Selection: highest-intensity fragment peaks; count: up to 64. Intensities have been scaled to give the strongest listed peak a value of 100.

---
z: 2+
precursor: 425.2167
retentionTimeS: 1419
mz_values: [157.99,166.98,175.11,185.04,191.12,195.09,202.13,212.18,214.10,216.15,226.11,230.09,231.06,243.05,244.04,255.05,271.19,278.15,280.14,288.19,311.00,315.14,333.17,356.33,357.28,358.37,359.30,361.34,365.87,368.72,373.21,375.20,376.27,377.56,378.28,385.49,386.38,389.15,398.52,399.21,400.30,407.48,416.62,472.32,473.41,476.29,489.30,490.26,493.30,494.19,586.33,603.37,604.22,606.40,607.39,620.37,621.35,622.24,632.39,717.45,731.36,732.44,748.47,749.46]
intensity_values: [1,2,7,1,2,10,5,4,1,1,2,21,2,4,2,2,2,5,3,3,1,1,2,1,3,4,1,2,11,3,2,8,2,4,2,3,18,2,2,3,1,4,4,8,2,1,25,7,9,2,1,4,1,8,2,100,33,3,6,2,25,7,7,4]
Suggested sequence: TQMNSLR
Confidence in the match: 0.99
Close rivals: none found
Modifications: none
Cleavages seen: 6 of 6
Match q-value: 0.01
Observed mass: 848.419 Da
Order taken from the database: none
Ions assigned:
175.11: y1
288.19: y2
375.20: y3
489.30: y4
620.37: y5
748.47: y6
230.09: b2
357.28: y3-H2O
472.32: y4-NH3
603.37: y5-NH3
731.36: y6-NH3
365.87: y6-H2O^2
212.18: b2-H2O
202.13: a2
333.17: a3
376.27: y3 13C
473.41: y4-NH3 13C
490.26: y4 13C
604.22: y5-NH3 13C
621.35: y5 13C
732.44: y6-NH3 13C
749.46: y6 13C

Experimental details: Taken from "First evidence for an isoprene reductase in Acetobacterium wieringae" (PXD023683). The sample: organism: enrichment culture (Acetobacterium wieringae and Comamonas sp.); material: cells; medium: H2/bicarbonate minimal medium; treatment: no isoprene; time: 10 days. Cleaved with trypsin. The mass spectrometer used was Orbitrap Fusion Lumos, with HCD as the fragmentation method. The fragment scans are low resolution (about ±0.5 m/z).